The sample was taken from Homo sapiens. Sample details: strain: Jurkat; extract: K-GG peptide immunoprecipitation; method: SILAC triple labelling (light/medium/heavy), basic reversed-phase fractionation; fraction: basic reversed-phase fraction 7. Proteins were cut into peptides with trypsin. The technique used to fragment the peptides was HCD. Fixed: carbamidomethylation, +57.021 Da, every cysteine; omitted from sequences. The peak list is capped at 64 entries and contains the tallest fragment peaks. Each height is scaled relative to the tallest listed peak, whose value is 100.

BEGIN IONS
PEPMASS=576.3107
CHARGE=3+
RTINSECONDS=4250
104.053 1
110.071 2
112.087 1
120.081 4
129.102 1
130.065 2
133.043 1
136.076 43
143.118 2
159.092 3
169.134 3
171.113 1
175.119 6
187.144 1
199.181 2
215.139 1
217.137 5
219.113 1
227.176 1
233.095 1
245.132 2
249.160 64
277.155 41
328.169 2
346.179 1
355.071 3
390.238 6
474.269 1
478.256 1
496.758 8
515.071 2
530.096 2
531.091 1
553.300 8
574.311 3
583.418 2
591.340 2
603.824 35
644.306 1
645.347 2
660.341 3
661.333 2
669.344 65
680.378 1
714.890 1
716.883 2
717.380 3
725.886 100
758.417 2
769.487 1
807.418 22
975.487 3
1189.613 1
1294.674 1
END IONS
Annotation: 104.053 (M immonium), 112.087 (R-NH3 immonium), 133.043 (C(cam) immonium), 136.076 (Y immonium), 143.118 (int. LG-CO), 171.113 (int. LG), 175.119 (y1), 187.144 (int. TL-CO), 215.139 (int. TL), 217.137 (int. IM-CO), 233.095 (int. MT), 245.132 (int. IM), 249.160 (a2), 277.155 (b2), 328.169 (int. IMT-H2O), 346.179 (int. IMT), 390.238 (b3), 496.758 (y8^2), 553.300 (y9^2), 574.311 (y4-NH3), 591.340 (y4), 603.824 (y10^2), 645.347 (y5-NH3), 660.341 (y11-H2O^2), 669.344 (y11^2), 716.883 (y12-H2O^2), 717.380 (y12-H2O^2+i), 725.886 (y12^2), 807.418 (y13^2), 975.487 (y8-NH3), 1189.613 (y10-NH3)
Proposed peptides:
* LYIMTLGCLAPYRR 99%
Modified residues: only the fixed ones
Chemical formula: C78H127N21O19S2
Calculated monoisotopic mass: 1725.9059 Da
Matched intensity: 91%
Cleavages seen: 8 of 13
From protein: N-alpha-acetyltransferase 50 (NAA50, Q9GZZ1)
Location: 72-85
Protein's organism: Homo sapiens
Neutral mass: 1725.910 Da
Order taken from the database: G7-A10, P11-R13